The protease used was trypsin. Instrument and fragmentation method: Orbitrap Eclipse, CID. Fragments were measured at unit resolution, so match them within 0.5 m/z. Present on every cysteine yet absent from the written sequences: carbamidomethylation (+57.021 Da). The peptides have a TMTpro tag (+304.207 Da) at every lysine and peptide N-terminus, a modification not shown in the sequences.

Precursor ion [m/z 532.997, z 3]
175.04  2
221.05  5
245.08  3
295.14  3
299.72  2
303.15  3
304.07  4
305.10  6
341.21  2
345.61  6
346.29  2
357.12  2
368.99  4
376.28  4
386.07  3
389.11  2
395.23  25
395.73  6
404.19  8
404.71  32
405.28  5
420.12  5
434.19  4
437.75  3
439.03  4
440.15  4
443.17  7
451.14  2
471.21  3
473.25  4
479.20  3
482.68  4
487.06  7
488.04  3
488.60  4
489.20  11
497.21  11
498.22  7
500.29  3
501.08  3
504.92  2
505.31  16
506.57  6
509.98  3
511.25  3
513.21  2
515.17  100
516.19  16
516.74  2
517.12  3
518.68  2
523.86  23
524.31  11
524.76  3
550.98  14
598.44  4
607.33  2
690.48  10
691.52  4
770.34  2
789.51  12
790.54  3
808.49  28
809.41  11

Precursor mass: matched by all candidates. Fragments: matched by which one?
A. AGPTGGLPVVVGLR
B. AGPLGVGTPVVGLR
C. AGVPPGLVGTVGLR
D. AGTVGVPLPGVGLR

Select D (AGTVGVPLPGVGLR).

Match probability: 99%
Annotation: 175.04: y1, 598.44: y6, 808.49: y8, 404.71: y8^2+, 376.28: b1, 690.48: b5, 789.51: b6, 691.52: b5 iso1, 790.54: b6 iso1, 809.41: y8 iso1